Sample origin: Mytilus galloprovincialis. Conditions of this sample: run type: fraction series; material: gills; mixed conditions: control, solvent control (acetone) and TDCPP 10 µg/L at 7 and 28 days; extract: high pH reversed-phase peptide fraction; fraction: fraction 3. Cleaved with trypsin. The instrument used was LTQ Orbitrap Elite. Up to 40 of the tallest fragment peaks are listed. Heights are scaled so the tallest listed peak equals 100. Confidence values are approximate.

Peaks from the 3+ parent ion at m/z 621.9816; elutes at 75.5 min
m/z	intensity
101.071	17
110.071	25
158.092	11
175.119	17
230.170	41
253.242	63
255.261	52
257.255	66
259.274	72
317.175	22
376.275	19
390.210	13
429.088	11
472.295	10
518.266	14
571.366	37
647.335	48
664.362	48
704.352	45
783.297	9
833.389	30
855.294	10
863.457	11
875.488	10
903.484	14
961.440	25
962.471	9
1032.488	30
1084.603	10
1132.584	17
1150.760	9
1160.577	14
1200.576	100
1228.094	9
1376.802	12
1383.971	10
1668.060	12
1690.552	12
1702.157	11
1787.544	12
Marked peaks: 1200.576 is y11, 647.335 is b3-NH3, 664.362 is b3, 704.352 is y6, 230.170 is cleaved tag, 833.389 is y7, 1032.488 is y9, 961.440 is y8, 175.119 is y1, 101.071 is immonium Q, 518.266 is y5, 1160.577 is b8, 903.484 is b6, 390.210 is y4, 158.092 is y1-NH3, 875.488 is a6
Best match: (+229.16)-RYDPAAQEWQGTGR, probability 0.99
PTMs: a TMT 6/10/11-plex tag on the N-terminus; Elemental formula: C78[13C]4H123N24[15N]O25; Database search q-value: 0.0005; Protein match: Uncharacterized protein (MGAL_10B092279A, A0A8B6EYB0); Precursor neutral mass: 1862.923 Da